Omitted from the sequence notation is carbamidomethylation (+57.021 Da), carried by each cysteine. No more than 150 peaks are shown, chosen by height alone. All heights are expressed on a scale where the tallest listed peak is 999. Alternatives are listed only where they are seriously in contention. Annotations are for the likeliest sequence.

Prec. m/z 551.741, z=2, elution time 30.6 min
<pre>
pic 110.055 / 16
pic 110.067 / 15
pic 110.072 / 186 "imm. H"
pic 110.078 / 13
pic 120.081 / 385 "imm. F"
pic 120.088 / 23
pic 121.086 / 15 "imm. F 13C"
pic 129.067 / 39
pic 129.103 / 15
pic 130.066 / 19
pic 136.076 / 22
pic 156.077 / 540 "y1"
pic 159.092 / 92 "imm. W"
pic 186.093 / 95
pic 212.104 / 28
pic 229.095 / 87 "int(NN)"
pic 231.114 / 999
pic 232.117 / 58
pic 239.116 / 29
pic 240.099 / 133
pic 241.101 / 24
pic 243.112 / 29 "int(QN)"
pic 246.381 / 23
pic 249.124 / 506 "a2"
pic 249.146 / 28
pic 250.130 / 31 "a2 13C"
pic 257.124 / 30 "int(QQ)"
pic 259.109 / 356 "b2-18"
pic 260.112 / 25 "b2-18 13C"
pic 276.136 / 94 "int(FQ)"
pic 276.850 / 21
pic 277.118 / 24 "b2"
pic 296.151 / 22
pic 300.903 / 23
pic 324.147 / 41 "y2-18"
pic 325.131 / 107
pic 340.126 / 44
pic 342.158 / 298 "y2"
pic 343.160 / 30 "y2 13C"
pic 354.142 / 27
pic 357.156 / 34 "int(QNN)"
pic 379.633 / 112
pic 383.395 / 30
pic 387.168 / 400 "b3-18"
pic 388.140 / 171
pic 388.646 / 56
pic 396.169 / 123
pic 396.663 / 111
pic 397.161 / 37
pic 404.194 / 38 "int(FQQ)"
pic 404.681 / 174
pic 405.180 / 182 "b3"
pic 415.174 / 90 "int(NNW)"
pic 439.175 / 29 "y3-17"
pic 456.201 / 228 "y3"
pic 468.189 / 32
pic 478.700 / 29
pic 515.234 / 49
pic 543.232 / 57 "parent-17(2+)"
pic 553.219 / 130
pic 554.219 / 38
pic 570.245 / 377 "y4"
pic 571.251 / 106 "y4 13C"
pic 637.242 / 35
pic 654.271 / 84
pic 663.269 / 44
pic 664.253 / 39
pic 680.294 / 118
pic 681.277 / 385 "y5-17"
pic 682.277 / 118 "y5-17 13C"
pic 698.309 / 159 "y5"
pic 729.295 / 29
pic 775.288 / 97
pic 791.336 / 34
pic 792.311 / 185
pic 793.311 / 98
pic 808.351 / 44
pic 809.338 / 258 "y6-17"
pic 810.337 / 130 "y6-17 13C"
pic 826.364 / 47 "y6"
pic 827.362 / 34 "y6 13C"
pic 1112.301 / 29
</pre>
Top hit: EFQQNNWH [99%]
Chemical formula: C49H63N15O15
Explained intensity: 59%
Protein's organism: Homo sapiens

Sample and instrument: organism=Homo sapiens. Precursor fragmentation: HCD.